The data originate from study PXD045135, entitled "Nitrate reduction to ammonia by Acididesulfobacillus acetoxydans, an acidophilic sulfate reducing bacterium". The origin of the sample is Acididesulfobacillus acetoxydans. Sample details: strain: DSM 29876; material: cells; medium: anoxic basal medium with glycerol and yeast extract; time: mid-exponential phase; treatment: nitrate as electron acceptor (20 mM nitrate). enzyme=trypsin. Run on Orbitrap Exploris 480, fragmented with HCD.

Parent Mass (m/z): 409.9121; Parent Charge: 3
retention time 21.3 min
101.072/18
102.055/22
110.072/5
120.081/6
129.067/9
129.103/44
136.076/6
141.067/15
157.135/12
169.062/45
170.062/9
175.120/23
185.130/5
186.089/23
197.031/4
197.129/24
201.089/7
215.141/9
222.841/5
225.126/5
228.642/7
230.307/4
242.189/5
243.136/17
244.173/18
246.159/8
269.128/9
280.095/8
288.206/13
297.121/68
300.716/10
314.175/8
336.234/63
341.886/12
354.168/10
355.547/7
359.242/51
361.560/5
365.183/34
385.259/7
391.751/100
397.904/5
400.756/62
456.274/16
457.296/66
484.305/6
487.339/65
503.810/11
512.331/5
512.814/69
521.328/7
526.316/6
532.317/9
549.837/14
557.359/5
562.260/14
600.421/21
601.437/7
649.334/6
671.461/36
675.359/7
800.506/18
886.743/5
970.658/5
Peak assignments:
175.120 → y1 +R
288.206 → y2 +L
359.242 → y3 +A
487.339 → y4 +K
244.173 → y4²⁺
600.421 → y5 +L
300.716 → y5²⁺
671.461 → y6 +A
336.234 → y6²⁺
800.506 → y7 +E
400.756 → y7²⁺
457.296 → y8²⁺ +L
521.328 → y9²⁺ +Q
549.837 → y10²⁺ +G
391.751 → y7-H2O²⁺
512.814 → y9-NH3²⁺
169.062 → b2-H2O
297.121 → b3-H2O
102.055 → a1
157.135 → internal-AL-CO
185.130 → internal-AL
186.089 → internal-GQ
201.089 → internal-EA
215.141 → internal-LE-CO
225.126 → internal-LE-H2O
242.189 → internal-LK
243.136 → internal-LE
314.175 → internal-LEA
101.072 → Q immonium
Potential peptides:
* EGQLEALKALR | probable
Modifications: none | Molecular formula: C53H94N16O17 | Monoisotopic mass: 1226.6983 Da | Backbone bonds with an ion: 10 of 10 | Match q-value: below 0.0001 | Organism: Acididesulfobacillus acetoxydans | Observed mass: 1226.714 Da | Residues the ladder does not order: none